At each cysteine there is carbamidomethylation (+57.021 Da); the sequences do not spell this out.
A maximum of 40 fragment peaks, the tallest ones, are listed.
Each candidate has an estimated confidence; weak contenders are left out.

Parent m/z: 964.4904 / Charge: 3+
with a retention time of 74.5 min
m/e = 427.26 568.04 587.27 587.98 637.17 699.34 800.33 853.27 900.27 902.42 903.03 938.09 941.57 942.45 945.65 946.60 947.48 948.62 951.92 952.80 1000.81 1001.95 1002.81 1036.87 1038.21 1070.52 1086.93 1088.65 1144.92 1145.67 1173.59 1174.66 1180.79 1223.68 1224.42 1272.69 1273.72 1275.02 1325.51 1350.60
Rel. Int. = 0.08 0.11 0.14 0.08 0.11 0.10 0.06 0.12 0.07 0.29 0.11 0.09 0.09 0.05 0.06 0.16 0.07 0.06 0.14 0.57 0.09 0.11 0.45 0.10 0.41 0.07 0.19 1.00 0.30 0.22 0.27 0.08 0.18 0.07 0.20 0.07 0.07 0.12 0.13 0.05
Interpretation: QNTTSAITAAEPESLVVPIHVQGDHDR(+6.02) - 0.90
Modified residues: a heavy SILAC label on R27; Formula: C116[13C]6H197N37O44; Calculated mass: 2890.4516 Da; Mass error: -0.8 ppm; Explained intensity: 62%; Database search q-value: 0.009; From protein: Uncharacterized protein YER034W (YER034W, P40022); Residues: 132-158; Order not shown by the fragments: Q1-N2, I7-T8, A10-E11, P12-R27
Assignments: 1088.65 y20²⁺ or b11, 952.80 b19-H2O²⁺, 1002.81 y18²⁺, 1038.21 y19²⁺, 1144.92 y21²⁺, 902.42 y16²⁺, 1224.42 y23²⁺, 1180.79 y22²⁺, 587.27 y5-H2O, 1325.51 y25²⁺, 1275.02 y24²⁺, 699.34 b7-NH3, 941.57 b10-H2O, 427.26 b4-H2O, 1070.52 b11-H2O, 800.33 b8-NH3

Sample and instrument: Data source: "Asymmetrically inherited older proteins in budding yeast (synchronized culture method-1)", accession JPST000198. The sample was obtained from Saccharomyces cerevisiae. Experimental condition: material: daughter cells; treatment: alpha-factor synchronization; time: one cell cycle after G1 release; fraction: fraction 6. Proteins were proteolysed with trypsin. Mass spectrometer used: LTQ Orbitrap. MS2 resolution: low (0.5 m/z tolerance).